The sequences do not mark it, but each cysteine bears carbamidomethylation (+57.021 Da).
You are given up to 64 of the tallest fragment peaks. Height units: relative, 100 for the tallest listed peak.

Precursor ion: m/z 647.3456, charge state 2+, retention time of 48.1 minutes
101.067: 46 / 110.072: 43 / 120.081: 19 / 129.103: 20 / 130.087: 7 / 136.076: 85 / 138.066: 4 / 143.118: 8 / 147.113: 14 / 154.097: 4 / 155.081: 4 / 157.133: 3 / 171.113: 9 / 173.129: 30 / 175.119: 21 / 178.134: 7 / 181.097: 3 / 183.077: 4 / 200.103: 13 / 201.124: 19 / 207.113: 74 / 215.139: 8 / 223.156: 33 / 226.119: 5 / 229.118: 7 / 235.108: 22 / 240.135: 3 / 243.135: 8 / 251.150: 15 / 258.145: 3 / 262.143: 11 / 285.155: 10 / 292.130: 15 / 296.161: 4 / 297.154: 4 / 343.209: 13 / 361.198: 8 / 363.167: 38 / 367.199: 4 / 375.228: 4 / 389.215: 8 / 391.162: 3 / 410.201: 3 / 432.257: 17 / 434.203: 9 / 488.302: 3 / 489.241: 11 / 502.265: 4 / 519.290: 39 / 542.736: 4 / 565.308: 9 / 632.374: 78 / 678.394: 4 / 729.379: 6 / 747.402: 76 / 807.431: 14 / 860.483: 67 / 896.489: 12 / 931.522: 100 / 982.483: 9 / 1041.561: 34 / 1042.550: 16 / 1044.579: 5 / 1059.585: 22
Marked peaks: 175.119 = y1 +R, 432.257 = y4 +GLS, 519.290 = y5 +S, 632.374 = y6 +L, 747.402 = y7 +D, 860.483 = y8 +L, 931.522 = y9 +A, 1059.585 = y10 +Q, 235.108 = b2 +AY, 363.167 = b3 +Q, 434.203 = b4 +A, 502.265 = y5-NH3, 1041.561 = y10-H2O, 1042.550 = y10-NH3, 207.113 = a2, 143.118 = int(GL-CO), 171.113 = int(GL), 173.129 = int(LS-CO), 200.103 = int(QA), 201.124 = int(LS), 229.118 = int(LD), 240.135 = int(LSG-H2O), 258.145 = int(LSG), 292.130 = int(YQ), 136.076 = Imm-Y
Peptide candidates: {"AYQALDLSGLSR": "99%"}
Mods: none
Elemental formula: C56H92N16O19
Monoisotopic mass: 1292.6725 Da
Bond coverage: 8 of 11
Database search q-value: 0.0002
Source protein: D-alanine--D-alanine ligase (ddl, S5ZV66)
Observed mass: 1292.677 Da

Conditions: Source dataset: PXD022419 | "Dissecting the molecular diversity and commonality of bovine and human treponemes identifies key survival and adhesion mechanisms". The sample: organism: Treponema pedis; material: cell pellet. The proteins had been digested by trypsin. Measurements were performed with Q Exactive as the instrument.